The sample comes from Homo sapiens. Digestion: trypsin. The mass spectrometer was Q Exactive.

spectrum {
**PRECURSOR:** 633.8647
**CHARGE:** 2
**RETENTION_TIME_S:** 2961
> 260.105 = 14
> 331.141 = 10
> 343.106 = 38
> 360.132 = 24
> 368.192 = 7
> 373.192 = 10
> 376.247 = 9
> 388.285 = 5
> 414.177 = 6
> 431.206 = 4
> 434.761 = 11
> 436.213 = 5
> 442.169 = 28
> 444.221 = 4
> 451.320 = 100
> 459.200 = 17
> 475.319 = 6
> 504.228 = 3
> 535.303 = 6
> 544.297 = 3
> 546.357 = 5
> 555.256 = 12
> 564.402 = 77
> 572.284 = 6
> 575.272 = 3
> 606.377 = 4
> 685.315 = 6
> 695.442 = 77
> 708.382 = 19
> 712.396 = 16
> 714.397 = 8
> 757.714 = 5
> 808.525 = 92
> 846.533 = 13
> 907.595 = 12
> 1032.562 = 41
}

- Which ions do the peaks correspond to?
  451.320 → y1 +K[+304.2071]
564.402 → y2 +I
695.442 → y3 +M
808.525 → y4 +L
907.595 → y5 +V
360.132 → b3 +QAC[+57.0215]
459.200 → b4 +V
572.284 → b5 +L
343.106 → b3-NH3
442.169 → b4-NH3
555.256 → b5-NH3
685.315 → b6-H2O
431.206 → a4
260.105 → int. C[+57.0215]V
331.141 → int. AC[+57.0215]V
504.228 → int. C[+57.0215]VLM

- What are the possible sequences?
  QAC[+57.0215]VLMIK[+304.2071]
Assignment confidence: firm

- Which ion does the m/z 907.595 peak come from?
  The identity of the m/z 907.595 peak is y5: the last 5 residues (VLMIK), charge 1+.

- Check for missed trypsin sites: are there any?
  No site was missed.

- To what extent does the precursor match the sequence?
  Since the calculated m/z is 633.8653, the error works out to -0.9 ppm.

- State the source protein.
  Myosin-9 (MYH9, P35579), residues 738 to 745.